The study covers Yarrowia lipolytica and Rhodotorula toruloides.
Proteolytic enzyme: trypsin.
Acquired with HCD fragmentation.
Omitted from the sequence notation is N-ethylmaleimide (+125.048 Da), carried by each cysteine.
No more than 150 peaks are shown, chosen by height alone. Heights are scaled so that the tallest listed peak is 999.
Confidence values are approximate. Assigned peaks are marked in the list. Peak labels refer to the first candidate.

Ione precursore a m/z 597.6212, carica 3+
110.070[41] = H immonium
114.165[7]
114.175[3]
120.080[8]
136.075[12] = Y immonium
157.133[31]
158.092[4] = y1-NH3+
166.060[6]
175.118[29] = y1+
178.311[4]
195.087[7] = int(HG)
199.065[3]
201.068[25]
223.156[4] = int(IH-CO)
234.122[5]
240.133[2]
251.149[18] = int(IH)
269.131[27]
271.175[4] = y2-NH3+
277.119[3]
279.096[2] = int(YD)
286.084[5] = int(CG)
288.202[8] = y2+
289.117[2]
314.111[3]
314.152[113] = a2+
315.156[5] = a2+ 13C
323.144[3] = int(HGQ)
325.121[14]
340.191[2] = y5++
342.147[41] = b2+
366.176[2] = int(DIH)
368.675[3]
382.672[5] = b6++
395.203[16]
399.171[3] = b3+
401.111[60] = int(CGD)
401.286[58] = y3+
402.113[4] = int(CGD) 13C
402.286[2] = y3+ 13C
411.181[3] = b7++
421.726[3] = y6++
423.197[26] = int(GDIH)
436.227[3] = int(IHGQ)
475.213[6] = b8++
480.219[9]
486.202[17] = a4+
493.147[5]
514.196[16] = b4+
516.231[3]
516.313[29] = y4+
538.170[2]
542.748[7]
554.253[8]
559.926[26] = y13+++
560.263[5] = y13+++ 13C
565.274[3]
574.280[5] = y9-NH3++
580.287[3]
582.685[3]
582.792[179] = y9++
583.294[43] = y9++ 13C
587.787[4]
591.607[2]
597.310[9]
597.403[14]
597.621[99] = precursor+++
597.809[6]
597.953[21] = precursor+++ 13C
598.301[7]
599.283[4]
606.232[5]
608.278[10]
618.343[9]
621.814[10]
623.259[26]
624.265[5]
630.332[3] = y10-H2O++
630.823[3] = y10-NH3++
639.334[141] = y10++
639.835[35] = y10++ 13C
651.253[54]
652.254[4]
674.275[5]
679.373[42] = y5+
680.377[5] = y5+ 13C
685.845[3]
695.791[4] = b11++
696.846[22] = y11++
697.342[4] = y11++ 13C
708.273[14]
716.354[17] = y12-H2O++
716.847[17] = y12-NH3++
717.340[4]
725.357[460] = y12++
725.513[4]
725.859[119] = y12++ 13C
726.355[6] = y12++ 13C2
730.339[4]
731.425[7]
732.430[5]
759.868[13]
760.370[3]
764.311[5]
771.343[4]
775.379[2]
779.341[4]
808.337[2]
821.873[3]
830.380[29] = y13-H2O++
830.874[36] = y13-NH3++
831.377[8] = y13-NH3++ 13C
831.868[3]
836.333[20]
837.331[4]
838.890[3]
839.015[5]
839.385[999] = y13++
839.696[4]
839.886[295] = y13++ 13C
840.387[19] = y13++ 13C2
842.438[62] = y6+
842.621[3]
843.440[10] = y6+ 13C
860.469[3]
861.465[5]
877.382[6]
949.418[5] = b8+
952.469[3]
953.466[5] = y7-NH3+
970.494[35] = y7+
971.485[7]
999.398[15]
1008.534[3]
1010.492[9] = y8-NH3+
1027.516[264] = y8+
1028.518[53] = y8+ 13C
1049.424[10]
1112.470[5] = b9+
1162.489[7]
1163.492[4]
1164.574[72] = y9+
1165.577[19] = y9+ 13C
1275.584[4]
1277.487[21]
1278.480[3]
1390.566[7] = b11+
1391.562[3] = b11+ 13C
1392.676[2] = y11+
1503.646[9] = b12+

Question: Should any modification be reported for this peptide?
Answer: The answer is no.

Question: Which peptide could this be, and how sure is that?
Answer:
1. ICGDIHGQYYDLLR - secure